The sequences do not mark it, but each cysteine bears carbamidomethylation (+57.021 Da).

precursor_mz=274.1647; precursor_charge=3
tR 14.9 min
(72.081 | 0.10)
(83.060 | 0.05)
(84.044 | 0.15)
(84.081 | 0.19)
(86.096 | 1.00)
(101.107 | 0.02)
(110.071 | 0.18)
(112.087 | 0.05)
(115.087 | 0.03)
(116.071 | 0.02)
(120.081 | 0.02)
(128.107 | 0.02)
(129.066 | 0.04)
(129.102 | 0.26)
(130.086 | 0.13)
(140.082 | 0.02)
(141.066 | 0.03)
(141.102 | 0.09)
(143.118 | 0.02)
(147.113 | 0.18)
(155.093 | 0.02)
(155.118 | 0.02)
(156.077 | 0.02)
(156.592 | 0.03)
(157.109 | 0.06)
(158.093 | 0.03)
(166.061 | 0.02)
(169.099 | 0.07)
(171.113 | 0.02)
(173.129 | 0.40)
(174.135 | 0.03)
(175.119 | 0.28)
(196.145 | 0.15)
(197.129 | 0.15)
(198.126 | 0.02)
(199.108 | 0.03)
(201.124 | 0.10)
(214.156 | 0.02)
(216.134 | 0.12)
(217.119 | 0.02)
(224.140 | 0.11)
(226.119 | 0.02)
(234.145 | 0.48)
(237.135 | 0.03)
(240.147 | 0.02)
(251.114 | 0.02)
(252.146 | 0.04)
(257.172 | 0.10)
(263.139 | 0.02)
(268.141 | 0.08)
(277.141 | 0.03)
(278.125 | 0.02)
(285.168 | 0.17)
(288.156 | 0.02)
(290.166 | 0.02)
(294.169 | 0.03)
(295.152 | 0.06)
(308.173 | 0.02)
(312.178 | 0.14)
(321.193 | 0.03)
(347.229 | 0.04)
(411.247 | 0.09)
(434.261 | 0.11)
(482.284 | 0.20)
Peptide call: QLPAVHR (confidence 99%)
PTMs: none
Calculated mass: 819.4715 Da
Precursor error: +0.9 ppm
Share of listed intensity explained: 42%
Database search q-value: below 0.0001
Protein's organism: Toxoplasma gondii
Identified fragments: y1 = 175.12, y2 = 312.18, y2++ = 156.59, y3 = 411.25, y4 = 482.28, y1-H2O = 157.11, y1-NH3 = 158.09, y2-H2O = 294.17, y2-NH3 = 295.15, b2-H2O = 224.14, b3-H2O = 321.19, a2 = 214.16, internal AVH = 308.17, imm(V) = 72.08, imm(Q-NH3) = 84.04, imm(L/I) = 86.10, imm(H) = 110.07, imm(R-NH3) = 112.09

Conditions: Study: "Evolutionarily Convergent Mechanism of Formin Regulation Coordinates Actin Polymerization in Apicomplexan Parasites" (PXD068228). The origin of the sample is Toxoplasma gondii ME49. The sample: strain: ME49; extract: in-gel tryptic digest. The protease used was trypsin. The data come from Orbitrap Eclipse.